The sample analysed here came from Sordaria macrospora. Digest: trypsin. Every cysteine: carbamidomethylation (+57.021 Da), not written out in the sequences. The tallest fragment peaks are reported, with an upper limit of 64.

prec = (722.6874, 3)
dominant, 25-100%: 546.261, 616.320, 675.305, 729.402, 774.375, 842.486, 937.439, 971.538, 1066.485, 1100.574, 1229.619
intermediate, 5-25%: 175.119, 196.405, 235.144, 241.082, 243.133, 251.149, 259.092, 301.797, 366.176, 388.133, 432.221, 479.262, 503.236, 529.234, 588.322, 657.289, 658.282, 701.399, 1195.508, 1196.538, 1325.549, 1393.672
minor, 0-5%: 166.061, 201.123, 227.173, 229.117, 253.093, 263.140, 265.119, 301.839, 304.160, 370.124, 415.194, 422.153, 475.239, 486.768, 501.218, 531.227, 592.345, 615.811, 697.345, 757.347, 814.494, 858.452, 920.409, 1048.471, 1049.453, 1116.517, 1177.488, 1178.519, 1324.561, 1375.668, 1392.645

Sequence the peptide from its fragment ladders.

A precursor at m/z 722.6874 with charge 3+ means a neutral mass of 2165.040 Da.

y ladder, starting at 19.018 for water plus a proton, read from the C-terminus:
y1 175.119: +156.101 = R
y2 304.160: +129.041 = E
y3 432.221: +128.061 = Q
y4 546.261: +114.040 = N
y5 675.305: +129.044 = E
y6 774.375: +99.070 = V
y7 937.439: +163.064 = Y
y8 1066.485: +129.046 = E
y9 1195.508: +129.023 = E
y10 1324.561: +129.053 = E
Last y -> MH+ (whole peptide): 841.49 = an unread stretch

From a start of one proton (1.007), the b ions read from the N-terminal end:
b2 251.149: +250.142 = a gap that could be H + L/I
b3 366.176: +115.027 = D
b4 503.236: +137.060 = H
b5 616.320: +113.084 = L/I
b6 729.402: +113.082 = L/I
b7 842.486: +113.084 = L/I
b8 971.538: +129.052 = E
b9 1100.574: +129.036 = E
b10 1229.619: +129.045 = E

Partial sequence: (250.142 Da)DHLLLEEEYVENQER. L = Leu or Ile.

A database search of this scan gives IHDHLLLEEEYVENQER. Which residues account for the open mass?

IH accounts for the 250.142 gap (calc. 250.143).
Total: 2165.039 Da calculated, 2165.040 Da from the precursor.

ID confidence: confident, 99%
Labelled peaks: 175.119 -> y1+, 201.123 -> int VE-CO, 229.117 -> int VE, 235.144 -> int YV-CO, 241.082 -> int EE-H2O, 243.133 -> int LE, 251.149 -> b2+, 253.093 -> int HD, 259.092 -> int EE, 263.140 -> int YV, 265.119 -> y4-NH3++, 304.160 -> y2+, 366.176 -> b3+, 370.124 -> int EEE-H2O, 388.133 -> int EEE, 415.194 -> y3-NH3+, 422.153 -> int EEY, 432.221 -> y3+, 475.239 -> a4+, 479.262 -> int DHLL, 501.218 -> int LEEE, 503.236 -> b4+, 529.234 -> y4-NH3+, 546.261 -> y4+, 588.322 -> a5+, 616.320 -> b5+, 657.289 -> y5-H2O+, 658.282 -> y5-NH3+, 675.305 -> y5+, 729.402 -> b6+, 757.347 -> y6-NH3+, 774.375 -> y6+, 814.494 -> a7+, 842.486 -> b7+, 920.409 -> y7-NH3+, 937.439 -> y7+, 971.538 -> b8+, 1048.471 -> y8-H2O+, 1049.453 -> y8-NH3+, 1066.485 -> y8+, 1100.574 -> b9+, 1195.508 -> y9+, 1229.619 -> b10+, 1324.561 -> y10+